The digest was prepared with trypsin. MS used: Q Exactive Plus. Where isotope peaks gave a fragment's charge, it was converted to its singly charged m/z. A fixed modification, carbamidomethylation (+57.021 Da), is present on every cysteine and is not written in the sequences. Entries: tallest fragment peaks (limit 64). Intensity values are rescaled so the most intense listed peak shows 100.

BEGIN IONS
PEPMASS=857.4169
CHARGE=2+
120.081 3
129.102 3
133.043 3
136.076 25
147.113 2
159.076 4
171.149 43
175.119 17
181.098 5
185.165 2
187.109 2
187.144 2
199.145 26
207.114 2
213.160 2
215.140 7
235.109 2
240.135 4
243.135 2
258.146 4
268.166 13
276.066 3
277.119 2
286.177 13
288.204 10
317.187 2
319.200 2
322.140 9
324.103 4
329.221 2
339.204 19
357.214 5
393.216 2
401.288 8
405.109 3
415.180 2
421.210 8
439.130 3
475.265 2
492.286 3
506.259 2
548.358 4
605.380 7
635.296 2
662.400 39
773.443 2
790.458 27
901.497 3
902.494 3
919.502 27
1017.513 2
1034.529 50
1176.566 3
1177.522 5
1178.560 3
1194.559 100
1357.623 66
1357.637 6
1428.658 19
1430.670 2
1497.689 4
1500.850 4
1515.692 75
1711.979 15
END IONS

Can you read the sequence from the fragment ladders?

Given a precursor m/z of 857.4169 and a charge of 2+, the neutral mass equals 1712.819 Da.

y ions read from the C-terminal end; the starting point is water plus a proton (19.018):
y1 175.119: +156.101 = R
y2 288.204: +113.085 = L/I
y3 401.288: +113.084 = L/I
y4 548.358: +147.070 = F
y5 605.380: +57.022 = G
y6 662.400: +57.020 = G
y7 790.458: +128.058 = Q
y8 919.502: +129.044 = E
y9 1034.529: +115.027 = D
y10 1194.559: +160.030 = C(+57.02)
y11 1357.623: +163.064 = Y
y12 1428.658: +71.035 = A
y13 1515.692: +87.034 = S
What is left from the last y ion to MH+: 198.13 = a gap consistent with V + V

From a start of one proton (1.007), the b ions read from the N-terminal end:
b2 199.145: +198.138 = a gap consistent with V + V
b3 286.177: +87.032 = S
b4 357.214: +71.037 = A

Together the steps give <198.138>SAYCDEQGGFLLR, with each open stretch written as its mass. Read L as L or I.

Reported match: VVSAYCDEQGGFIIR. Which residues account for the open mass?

198.138: VV, 198.137 by calculation
Total: 1712.819 Da calculated, 1712.819 Da from the precursor.

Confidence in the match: confident
What each peak is: 175.119 (y1+) | 288.204 (y2+) | 401.288 (y3+) | 548.358 (y4+) | 605.380 (y5+) | 662.400 (y6+) | 790.458 (y7+) | 919.502 (y8+) | 1034.529 (y9+) | 1194.559 (y10+) | 1357.623 (y11+) | 1428.658 (y12+) | 1515.692 (y13+) | 199.145 (b2+) | 286.177 (b3+) | 357.214 (b4+) | 901.497 (y8-H2O+) | 1177.522 (y10-NH3+) | 1497.689 (y13-H2O+) | 268.166 (b3-H2O+) | 339.204 (b4-H2O+) | 171.149 (a2+) | 329.221 (a4+) | 159.076 (internal SA) | 187.109 (internal VS) | 207.114 (internal AY-CO) | 235.109 (internal AY) | 240.135 (internal VSA-H2O) | 258.146 (internal VSA) | 276.066 (internal CD) | 322.140 (internal SAY) | 324.103 (internal YC) | 405.109 (internal CDE) | 421.210 (internal VSAY) | 439.130 (internal YCD) | 120.081 (Imm-F) | 133.043 (Imm-C(cam)) | 136.076 (Imm-Y) | 902.494 (y8-H2O+ M+1)